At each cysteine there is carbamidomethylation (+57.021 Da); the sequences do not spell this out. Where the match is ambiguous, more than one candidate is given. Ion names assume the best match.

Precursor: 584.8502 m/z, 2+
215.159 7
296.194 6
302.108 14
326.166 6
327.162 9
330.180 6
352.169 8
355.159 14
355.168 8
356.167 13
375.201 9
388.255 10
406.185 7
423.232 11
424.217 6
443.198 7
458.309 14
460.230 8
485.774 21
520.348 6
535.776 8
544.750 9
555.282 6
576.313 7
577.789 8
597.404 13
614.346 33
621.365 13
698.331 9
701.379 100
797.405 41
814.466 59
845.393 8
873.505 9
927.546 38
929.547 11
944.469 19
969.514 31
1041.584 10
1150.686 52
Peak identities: 388.255 y3 +QIK, 614.346 y5 +PE, 701.379 y6 +S, 814.466 y7 +I, 927.546 y8 +I, 355.159 internal PEQ
Best match: QIIISPEQIK (prob. 50%); alternatively QILISPEQIK (prob. 50%)
I/L variants: identical fragment masses.

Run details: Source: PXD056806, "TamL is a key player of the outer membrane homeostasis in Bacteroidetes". The sample originates from Flavobacterium johnsoniae. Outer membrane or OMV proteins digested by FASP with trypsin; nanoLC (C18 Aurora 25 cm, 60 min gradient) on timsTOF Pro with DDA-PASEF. The sample: medium: CYE medium. Proteins were cut into peptides with trypsin. Acquisition instrument: timsTOF Pro.